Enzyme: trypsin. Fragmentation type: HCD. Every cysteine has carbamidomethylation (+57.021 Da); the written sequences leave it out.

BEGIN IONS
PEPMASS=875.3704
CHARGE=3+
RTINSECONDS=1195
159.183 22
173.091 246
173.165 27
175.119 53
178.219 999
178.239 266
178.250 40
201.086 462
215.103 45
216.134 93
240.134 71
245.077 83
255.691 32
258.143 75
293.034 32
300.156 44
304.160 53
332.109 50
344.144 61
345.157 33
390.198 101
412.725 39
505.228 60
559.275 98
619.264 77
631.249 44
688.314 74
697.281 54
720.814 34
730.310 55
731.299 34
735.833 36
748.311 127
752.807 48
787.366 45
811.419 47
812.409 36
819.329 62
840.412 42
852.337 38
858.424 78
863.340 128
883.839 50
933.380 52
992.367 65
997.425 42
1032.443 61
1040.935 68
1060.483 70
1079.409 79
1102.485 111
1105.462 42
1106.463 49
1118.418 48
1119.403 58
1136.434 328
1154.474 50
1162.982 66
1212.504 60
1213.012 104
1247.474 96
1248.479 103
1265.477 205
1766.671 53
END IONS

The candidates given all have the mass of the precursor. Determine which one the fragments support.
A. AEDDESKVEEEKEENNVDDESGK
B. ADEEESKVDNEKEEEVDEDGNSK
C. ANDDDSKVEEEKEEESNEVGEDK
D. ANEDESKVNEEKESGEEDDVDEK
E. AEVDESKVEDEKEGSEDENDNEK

Option E, AEVDESKVEDEKEGSEDENDNEK.

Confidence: 0.99
Matched peaks: a(2) 173.091; b(2) 201.086; internal-VD 215.103; internal-SK 216.134; internal-DE 245.077; y(2)-H2O 258.143; b(3) 300.156; internal-DES 332.109; internal-EVD 344.144; y(3) 390.198; y(4) 505.228; y(5) 619.264; b(6) 631.249; y(12)++ 697.281; y(6)-H2O 730.310; b(13)-H2O++ 735.833; y(6) 748.311; y(13)-H2O++ 752.807; y(14)++ 819.329; b(8)-H2O 840.412; b(8) 858.424; y(7) 863.340; y(15)++ 883.839; y(16)++ 933.380; y(8) 992.367; y(17)++ 997.425; y(18)-NH3++ 1032.443; y(18)++ 1040.935; y(9) 1079.409; b(10) 1102.485; y(19)++ 1105.462; y(10)-H2O 1118.418; y(10)-NH3 1119.403; y(10) 1136.434; y(20)-NH3++ 1154.474; y(20)++ 1162.982; y(21)++ 1212.504; y(21)++ M+1 1213.012; y(11)-H2O 1247.474; y(11)-H2O M+1 1248.479; y(11) 1265.477; y(15) 1766.671